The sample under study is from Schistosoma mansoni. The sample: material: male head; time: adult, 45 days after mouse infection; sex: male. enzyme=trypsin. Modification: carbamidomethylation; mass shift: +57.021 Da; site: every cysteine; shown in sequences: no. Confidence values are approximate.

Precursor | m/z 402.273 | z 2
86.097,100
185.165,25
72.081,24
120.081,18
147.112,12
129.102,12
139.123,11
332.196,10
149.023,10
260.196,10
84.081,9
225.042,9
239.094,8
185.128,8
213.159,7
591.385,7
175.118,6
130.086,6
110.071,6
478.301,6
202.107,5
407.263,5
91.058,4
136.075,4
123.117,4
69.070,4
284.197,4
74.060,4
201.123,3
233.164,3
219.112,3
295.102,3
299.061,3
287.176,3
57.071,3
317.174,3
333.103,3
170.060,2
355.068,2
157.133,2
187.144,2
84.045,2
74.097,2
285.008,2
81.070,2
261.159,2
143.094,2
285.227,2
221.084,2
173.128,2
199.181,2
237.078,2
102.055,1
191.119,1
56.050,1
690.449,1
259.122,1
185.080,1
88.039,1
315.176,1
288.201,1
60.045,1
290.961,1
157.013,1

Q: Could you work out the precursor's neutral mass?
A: A neutral mass of 802.531 Da follows from (m/z − 1.00728) × 2.

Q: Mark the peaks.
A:
  72.08 immonium V
  84.08 immonium K-NH3
  86.10 immonium L/I
  120.08 immonium F
  129.10 y1-H2O
  130.09 y1-NH3
  147.11 y1
  157.13 internal-IA-CO
  185.13 internal-IA
  185.17 a2
  191.12 internal-AF-CO
  213.16 b2
  219.11 internal-AF
  233.16 internal-FL-CO
  260.20 y2
  261.16 internal-FL
  284.20 internal-VIA
  332.20 internal-IAF
  407.26 y3
  478.30 y4
  591.39 y5
  690.45 y6

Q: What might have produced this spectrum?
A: IVIAFLK, 0.99

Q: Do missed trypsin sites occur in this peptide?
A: Missed sites: 0.

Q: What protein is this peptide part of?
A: Palmitoyl-protein thioesterase 1 (A0A3Q0KNT9), residues 290 to 296.